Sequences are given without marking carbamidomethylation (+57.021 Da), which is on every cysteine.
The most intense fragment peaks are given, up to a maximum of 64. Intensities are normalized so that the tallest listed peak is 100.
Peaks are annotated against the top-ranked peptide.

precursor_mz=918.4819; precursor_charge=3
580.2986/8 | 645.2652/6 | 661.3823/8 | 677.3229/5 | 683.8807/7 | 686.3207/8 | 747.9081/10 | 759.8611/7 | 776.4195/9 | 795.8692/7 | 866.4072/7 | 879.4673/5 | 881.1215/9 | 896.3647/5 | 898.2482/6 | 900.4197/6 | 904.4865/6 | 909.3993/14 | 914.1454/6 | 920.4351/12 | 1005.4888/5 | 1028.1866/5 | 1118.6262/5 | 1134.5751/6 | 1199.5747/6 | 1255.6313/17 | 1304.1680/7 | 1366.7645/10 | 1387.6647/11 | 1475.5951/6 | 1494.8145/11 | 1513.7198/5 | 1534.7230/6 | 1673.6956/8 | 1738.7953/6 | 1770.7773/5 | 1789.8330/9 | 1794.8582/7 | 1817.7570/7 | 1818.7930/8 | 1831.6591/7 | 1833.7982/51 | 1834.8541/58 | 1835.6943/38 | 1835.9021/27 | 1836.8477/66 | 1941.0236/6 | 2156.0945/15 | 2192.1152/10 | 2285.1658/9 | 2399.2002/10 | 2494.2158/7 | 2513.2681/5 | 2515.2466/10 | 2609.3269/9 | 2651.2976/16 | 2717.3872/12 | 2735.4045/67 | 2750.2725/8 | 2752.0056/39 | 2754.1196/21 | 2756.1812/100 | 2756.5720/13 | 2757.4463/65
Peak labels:
y7+	661.3823
y8+	776.4195
y11+	1118.6262
y13+	1366.7645
y13++	683.8807
y14+	1494.8145
y14++	747.9081
y18+	1941.0236
y20+	2156.0945
b12+	1387.6647
b13+	1534.7230
b19+	2192.1152
b24++	1304.1680
y23-H2O+	2494.2158
Interpretation: LKNNQSQNANFQFTTLKDVGATSVK (confidence 0.90)
PTMs: none
Mass error: +3.4 ppm
Matched intensity: 13%
Observed mass: 2752.424 Da

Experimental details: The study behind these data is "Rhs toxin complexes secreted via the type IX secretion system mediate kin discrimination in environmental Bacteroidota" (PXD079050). The material is from Chryseobacterium nematophagum. Conditions of this sample: material: culture supernatant (secreted proteins); time: overnight culture; extract: TCA precipitation. Peptides were generated by digestion with trypsin. Acquired on timsTOF HT.